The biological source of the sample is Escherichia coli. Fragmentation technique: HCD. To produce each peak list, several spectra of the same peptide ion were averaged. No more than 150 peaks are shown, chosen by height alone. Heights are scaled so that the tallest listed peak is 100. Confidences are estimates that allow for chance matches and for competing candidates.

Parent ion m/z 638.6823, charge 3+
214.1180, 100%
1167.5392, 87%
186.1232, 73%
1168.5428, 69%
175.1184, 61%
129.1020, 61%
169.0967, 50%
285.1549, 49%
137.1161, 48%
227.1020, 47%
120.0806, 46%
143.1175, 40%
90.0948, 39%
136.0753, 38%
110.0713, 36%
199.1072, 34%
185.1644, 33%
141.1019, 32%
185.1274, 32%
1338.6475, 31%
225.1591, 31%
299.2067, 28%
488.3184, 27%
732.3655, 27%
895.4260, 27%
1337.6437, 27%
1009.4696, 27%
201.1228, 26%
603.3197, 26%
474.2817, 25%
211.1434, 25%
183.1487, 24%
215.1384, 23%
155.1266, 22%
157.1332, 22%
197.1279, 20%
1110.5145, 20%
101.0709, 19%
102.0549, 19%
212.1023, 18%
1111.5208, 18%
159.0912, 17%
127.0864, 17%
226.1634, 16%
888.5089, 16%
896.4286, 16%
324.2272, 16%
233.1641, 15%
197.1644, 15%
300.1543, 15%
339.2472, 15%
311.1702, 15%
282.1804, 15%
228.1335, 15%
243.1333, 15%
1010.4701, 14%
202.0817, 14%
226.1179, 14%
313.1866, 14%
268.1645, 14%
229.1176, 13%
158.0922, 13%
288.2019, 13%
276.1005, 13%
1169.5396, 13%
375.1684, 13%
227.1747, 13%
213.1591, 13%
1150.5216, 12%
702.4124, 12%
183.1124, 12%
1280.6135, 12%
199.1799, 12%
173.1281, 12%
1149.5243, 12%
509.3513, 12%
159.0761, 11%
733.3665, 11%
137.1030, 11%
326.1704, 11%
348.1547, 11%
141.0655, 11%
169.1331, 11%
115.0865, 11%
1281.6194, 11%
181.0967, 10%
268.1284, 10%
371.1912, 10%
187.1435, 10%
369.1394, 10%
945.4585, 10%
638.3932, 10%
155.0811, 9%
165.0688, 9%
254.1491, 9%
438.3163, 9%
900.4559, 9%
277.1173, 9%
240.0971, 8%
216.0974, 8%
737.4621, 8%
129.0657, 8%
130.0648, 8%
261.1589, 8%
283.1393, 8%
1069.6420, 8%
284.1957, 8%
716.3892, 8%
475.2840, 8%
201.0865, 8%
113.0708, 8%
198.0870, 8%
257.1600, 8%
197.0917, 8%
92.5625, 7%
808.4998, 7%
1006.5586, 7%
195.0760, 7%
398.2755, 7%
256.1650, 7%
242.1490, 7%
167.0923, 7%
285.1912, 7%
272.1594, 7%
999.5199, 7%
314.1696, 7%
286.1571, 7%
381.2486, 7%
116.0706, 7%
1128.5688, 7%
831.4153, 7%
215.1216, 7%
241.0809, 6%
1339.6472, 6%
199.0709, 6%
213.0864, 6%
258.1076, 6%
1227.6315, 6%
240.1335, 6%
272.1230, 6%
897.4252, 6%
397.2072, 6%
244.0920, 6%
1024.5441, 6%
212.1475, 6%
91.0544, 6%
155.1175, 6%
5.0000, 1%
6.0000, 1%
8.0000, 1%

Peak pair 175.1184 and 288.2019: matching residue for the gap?
Gap 113.0835: leucine or isoleucine (L/I), residue mass 113.0841.

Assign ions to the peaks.
102.0549: immonium E
136.0753: immonium Y
158.0922: y1-NH3
159.0912: immonium W
169.0967: b2-NH3
175.1184: y1
186.1232: b2
214.1180: GVG internal
215.1216: GVG internal+i
228.1335: GLG internal
254.1491: LGT-H2O internal
256.1650: VGV internal
272.1594: LGT internal
288.2019: y2
313.1866: VGVG internal
474.2817: y3
475.2840: y3+i
603.3197: y4
732.3655: y5
733.3665: y5+i
895.4260: y6
896.4286: y6+i
897.4252: y6+2i
1009.4696: y7
1010.4701: y7+i
1110.5145: y8
1111.5208: y8+i
1149.5243: y9-H2O
1150.5216: y9-NH3
1167.5392: y9
1168.5428: y9+i
1169.5396: y9+2i
1280.6135: y10
1281.6194: y10+i
1337.6437: y11
1338.6475: y11+i
1339.6472: y11+2i

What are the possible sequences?
GKK[Label:13C(6)15N(2)]VGVGLGTNYEEWLR
Estimated confidence: 0.99